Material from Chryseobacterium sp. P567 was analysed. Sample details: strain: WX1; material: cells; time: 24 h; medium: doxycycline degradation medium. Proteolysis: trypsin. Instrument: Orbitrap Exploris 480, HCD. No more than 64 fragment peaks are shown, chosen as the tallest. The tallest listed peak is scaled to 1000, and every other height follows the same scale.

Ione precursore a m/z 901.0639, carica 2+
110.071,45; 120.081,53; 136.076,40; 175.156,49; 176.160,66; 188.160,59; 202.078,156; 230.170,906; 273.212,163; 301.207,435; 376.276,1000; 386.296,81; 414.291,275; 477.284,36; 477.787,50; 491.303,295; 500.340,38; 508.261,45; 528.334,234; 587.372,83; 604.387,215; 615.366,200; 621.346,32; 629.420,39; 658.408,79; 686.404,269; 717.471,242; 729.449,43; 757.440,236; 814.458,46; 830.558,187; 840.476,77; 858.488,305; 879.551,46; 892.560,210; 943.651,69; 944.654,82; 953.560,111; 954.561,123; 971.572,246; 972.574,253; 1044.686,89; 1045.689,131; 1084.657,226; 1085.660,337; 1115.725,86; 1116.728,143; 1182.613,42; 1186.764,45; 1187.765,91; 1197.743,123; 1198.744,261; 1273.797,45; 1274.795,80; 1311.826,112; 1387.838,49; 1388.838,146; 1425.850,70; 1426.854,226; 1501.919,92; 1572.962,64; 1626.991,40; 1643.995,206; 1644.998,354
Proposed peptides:
1. [TMT6plex]-ALNSAATIILIDK[TMT6plex] (99%)
Chemical formula: C76[13C]8H147N17[15N]2O23
Monoisotopic mass: 1800.1126 Da
Mass error: +0.3 ppm
Matched intensity: 66%
Bond coverage: 12 of 12
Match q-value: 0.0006
Neutral mass: 1800.113 Da
Explained peaks:
110.071,45 = none; 120.081,53 = none; 136.076,40 = none; 175.156,49 = none; 176.160,66 = none; 188.160,59 = none; 202.078,156 = none; 230.170,906 = intact tag; 273.212,163 = a1; 301.207,435 = b1; 376.276,1000 = y1; 386.296,81 = a2; 414.291,275 = b2; 477.284,36 = none; 477.787,50 = none; 491.303,295 = y2; 500.340,38 = a3; 508.261,45 = none; 528.334,234 = b3; 587.372,83 = a4; 604.387,215 = y3; 615.366,200 = b4; 621.346,32 = none; 629.420,39 = none; 658.408,79 = a5; 686.404,269 = b5; 717.471,242 = y4; 729.449,43 = a6; 757.440,236 = b6; 814.458,46 = none; 830.558,187 = y5; 840.476,77 = b7-H2O; 858.488,305 = b7; 879.551,46 = none; 892.560,210 = none; 943.651,69 = none; 944.654,82 = none; 953.560,111 = b8-H2O; 954.561,123 = b8-H2O isotope; 971.572,246 = b8; 972.574,253 = b8 isotope; 1044.686,89 = y7; 1045.689,131 = none; 1084.657,226 = b9; 1085.660,337 = none; 1115.725,86 = y8; 1116.728,143 = none; 1182.613,42 = none; 1186.764,45 = y9; 1187.765,91 = none; 1197.743,123 = b10; 1198.744,261 = none; 1273.797,45 = y10; 1274.795,80 = none; 1311.826,112 = none; 1387.838,49 = y11; 1388.838,146 = none; 1425.850,70 = b12; 1426.854,226 = none; 1501.919,92 = none; 1572.962,64 = none; 1626.991,40 = none; 1643.995,206 = none; 1644.998,354 = none